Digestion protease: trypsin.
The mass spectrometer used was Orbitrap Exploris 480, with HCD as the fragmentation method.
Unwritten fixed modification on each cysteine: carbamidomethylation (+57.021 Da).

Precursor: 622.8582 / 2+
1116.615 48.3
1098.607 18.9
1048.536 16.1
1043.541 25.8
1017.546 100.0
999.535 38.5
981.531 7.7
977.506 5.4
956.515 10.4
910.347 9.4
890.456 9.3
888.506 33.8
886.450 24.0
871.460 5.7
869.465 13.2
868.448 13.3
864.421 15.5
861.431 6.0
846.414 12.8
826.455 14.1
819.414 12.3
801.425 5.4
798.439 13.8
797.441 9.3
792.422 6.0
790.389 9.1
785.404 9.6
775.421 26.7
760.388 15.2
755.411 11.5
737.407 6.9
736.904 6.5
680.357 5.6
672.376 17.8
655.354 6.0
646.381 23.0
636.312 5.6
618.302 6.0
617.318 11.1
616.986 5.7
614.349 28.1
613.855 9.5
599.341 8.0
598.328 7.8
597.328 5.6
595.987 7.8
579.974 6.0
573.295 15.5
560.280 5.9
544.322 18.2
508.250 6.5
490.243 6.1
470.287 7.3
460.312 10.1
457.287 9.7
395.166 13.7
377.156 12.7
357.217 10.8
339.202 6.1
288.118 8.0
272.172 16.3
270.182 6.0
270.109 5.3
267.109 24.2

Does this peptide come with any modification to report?
No.

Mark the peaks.
GET-H2O internal = 270.109, GET internal = 288.118, b3-H2O = 339.202, b3 = 357.217, y4 = 460.312, b5 = 599.341, prec-H2O 2+ = 613.855, prec-NH3 2+ = 614.349, y6 = 646.381, y7 = 775.421, b7 = 785.404, b8-H2O = 868.448, b8 = 886.450, y8 = 888.506, b9-H2O = 981.531, b9 = 999.535, y9 = 1017.546, b10 = 1098.607, y10 = 1116.615

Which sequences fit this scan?
KVELEGETIVK
Confidence: secure